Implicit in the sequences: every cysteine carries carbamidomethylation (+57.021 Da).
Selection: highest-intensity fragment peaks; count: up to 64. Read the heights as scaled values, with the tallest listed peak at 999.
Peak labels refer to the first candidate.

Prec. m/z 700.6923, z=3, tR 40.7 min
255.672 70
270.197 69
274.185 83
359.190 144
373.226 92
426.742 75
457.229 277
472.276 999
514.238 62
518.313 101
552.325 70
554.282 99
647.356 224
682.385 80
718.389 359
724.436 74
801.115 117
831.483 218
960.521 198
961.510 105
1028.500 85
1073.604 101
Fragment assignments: y2 274.185, y4 518.313, y5 647.356, y6 718.389, y7 831.483, y8 960.521, y9 1073.604
Peptide: LSQPDTGEQALEIAEMLVR - 0.90
Modifications: none; Theoretical neutral mass: 2099.0569 Da; Error: -0.9 ppm; Backbone bonds with an ion: 7 of 18; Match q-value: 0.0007; Specificity: one end was not made by the enzyme; Residues whose order the peaks leave open: L1-A10, M16-L17, V18-R19

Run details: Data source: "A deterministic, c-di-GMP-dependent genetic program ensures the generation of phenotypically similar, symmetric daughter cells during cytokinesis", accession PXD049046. The sample derives from Myxococcus xanthus. The proteins were cleaved with trypsin. Measured on Orbitrap Exploris 480 (HCD).